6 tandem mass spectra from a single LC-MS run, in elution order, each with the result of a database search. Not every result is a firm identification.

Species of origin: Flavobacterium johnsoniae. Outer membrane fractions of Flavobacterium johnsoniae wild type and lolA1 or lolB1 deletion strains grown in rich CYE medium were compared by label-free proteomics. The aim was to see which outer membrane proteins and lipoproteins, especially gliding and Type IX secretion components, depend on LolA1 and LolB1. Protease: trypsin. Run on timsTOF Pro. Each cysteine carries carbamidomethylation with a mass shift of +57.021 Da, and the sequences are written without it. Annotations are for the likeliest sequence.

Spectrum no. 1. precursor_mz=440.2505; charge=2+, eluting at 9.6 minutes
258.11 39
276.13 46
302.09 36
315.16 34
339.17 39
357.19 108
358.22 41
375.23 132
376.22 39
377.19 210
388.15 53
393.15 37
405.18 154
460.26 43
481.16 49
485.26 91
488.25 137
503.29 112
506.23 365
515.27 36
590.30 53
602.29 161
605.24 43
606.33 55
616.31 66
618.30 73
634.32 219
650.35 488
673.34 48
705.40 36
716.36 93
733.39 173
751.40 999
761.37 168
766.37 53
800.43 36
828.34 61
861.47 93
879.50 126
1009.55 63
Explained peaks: 375.23 (y3); 503.29 (y4); 650.35 (y5); 751.40 (y6); 634.32 (b5); 733.39 (b6); 488.25 (b4-NH3); 616.31 (b5-H2O); 716.36 (b6-NH3); 606.33 (a5); 705.40 (a6); 879.50 (precursor); 276.13 (internal FQ); 377.19 (internal TFQ); 506.23 (internal TFQE)
Assignment: KTFQEVK (0.99)
Modified residues: none | Elemental formula: C40H66N10O12 | Calculated monoisotopic mass: 878.4862 Da | Mass error: +0.3 ppm | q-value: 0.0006

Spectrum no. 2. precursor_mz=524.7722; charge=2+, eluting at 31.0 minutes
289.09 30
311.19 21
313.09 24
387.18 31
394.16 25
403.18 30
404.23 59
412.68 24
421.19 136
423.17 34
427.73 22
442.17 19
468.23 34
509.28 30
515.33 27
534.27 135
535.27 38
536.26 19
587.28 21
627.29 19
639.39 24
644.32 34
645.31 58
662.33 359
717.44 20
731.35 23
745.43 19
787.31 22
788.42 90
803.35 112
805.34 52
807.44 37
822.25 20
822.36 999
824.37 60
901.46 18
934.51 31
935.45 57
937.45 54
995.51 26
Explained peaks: 421.19 (y3); 534.27 (y4); 662.33 (y5); 822.36 (y6); 935.45 (y7); 468.23 (y7++); 403.18 (y3-H2O); 644.32 (y5-H2O); 645.31 (y5-NH3); 805.34 (y6-NH3)
Assignment: LLCQIMDR (0.99)
Modified residues: only the fixed ones | Elemental formula: C43H77N13O13S2 | Calculated monoisotopic mass: 1047.5205 Da | Mass error: +8.9 ppm | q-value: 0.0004 | Protein: dTDP-glucose 4,6-dehydratase (Fjoh_0354, A5FN32)

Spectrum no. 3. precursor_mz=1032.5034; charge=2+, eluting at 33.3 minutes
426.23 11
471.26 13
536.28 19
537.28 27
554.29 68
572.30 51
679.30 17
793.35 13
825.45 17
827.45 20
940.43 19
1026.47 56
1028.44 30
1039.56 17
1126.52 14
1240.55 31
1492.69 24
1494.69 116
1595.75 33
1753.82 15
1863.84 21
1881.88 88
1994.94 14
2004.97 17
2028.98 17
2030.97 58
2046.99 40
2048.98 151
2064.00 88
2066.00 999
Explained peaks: 1492.69 (y14); 471.26 (b5); 572.30 (b6); 825.45 (b9); 554.29 (b6-H2O); 2064.00 (precursor)
Assignment: ALQGTTPGVNVSFNSGNMNR (0.60)

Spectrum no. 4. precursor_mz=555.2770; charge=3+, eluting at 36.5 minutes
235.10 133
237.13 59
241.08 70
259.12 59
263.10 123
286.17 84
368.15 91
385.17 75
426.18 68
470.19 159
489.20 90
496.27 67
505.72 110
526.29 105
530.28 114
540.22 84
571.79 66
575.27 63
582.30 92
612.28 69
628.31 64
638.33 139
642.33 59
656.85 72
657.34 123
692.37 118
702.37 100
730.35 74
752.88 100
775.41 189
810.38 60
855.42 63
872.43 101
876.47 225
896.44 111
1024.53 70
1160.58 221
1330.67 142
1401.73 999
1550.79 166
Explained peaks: 775.41 (y7); 876.47 (y8); 1160.58 (y10); 1401.73 (y13); 263.10 (b2); 571.79 (y10-H2O++); 656.85 (y12-H2O++); 657.34 (y12-NH3++); 692.37 (y13-H2O++); 235.10 (a2)
Assignment: DFAGIHFTGSTHVFK (0.90)
Modified residues: none | Elemental formula: C78H110N20O21 | Calculated monoisotopic mass: 1662.8154 Da | Mass error: -3.8 ppm | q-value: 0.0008 | Protein: L-glutamate gamma-semialdehyde dehydrogenase (SAMN05444388_101152, A0A1M5FX64)

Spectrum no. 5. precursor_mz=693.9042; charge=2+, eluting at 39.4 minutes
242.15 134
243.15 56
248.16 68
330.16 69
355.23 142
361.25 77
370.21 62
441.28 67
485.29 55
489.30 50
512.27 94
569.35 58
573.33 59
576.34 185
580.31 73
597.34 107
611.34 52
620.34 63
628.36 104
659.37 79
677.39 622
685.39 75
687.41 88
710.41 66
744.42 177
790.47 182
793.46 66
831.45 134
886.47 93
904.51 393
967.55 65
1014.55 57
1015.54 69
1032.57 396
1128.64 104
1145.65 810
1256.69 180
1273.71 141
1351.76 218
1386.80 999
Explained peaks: 248.16 (y2); 361.25 (y3); 489.30 (y4); 576.34 (y5); 677.39 (y6); 790.47 (y7); 904.51 (y8); 1032.57 (y9); 1145.65 (y10); 573.33 (y10++); 1273.71 (y11); 242.15 (b2); 355.23 (b3); 597.34 (b5); 710.41 (b6); 659.37 (y6-H2O); 1014.55 (y9-H2O); 1015.54 (y9-NH3); 1128.64 (y10-NH3); 1256.69 (y11-NH3); 628.36 (y11-H2O++); 580.31 (b5-NH3); 793.46 (b7-H2O); 685.39 (precursor-NH3++); 1386.80 (precursor); 370.21 (internal QLQ)
Assignment: IQLQNLTSQLTK (0.99)
Modified residues: none | Elemental formula: C60H107N17O20 | Calculated monoisotopic mass: 1385.7878 Da | Mass error: +4.3 ppm | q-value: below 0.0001 | Protein: HI0933 family protein (Fjoh_1396, A5FK47)

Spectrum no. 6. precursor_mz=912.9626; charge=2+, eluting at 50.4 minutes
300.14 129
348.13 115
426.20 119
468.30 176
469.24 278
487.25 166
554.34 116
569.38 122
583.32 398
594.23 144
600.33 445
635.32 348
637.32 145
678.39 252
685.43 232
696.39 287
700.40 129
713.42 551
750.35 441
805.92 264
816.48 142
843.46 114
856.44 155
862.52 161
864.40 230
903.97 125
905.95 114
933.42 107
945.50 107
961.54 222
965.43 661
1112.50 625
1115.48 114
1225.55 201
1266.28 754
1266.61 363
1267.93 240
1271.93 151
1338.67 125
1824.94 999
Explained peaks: 635.32 (y5); 750.35 (y6); 864.40 (y7); 965.43 (y8); 1112.50 (y9); 1338.67 (y11); 487.25 (b5); 600.33 (b6); 713.42 (b7); 961.54 (b9); 469.24 (b5-H2O); 583.32 (b6-NH3); 696.39 (b7-NH3); 843.46 (b8-NH3); 903.97 (precursor-H2O++)
Assignment: NTTGLLLFTNDTDMIR (0.90)
Modified residues: none | Elemental formula: C78H129N21O27S | Calculated monoisotopic mass: 1823.9087 Da | Mass error: +1.0 ppm | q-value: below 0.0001